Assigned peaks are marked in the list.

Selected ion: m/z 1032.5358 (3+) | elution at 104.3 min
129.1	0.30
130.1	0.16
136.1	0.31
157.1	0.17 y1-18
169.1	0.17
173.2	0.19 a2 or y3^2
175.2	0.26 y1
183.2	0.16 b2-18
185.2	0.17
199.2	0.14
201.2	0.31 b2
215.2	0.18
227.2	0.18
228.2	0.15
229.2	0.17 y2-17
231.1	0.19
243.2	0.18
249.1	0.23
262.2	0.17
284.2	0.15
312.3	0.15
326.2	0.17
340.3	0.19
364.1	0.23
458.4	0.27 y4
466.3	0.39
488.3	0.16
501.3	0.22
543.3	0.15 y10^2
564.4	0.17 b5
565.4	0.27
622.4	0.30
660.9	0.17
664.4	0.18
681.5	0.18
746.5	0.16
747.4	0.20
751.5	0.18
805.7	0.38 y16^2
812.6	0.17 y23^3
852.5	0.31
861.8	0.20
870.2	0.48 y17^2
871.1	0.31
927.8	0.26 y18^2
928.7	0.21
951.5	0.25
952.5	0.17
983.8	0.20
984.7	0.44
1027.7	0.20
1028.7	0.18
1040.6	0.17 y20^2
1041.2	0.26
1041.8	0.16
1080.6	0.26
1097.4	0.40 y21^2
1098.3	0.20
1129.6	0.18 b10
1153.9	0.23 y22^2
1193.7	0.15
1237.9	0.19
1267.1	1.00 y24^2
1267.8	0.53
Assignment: SLM[+15.9949]TDPELLLLDEPAAGLDLGGREDLVAR
Confidence: 99%
Runners-up: none found
PTMs: oxidation on M3
Formula: C133H223N35O47S
Calculated monoisotopic mass: 3094.5856 Da
Precursor mass error: -0.0 ppm
Matched intensity: 34%
Bonds covered: 13 of 28
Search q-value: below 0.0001
Protein match: ABC-type molybdenum transport system, ATPase component (MSMEG_1046, A0QRA5)
Taxon: Mycolicibacterium smegmatis
Neutral mass: 3094.586 Da
Order not fixed by the main ion series: S1-L2, M3-D5, P14-D19, L20-D25, L26-A28

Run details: Taxonomy: Mycolicibacterium smegmatis. Conditions of this sample: material: whole cells; medium: Middlebrook 7H9; time: mid-exponential phase (OD600 0.8); genotype: wild type. The proteins underwent trypsin digestion. The peptides were measured on Orbitrap Fusion. Fragments were measured at unit resolution, so match them within 0.5 m/z.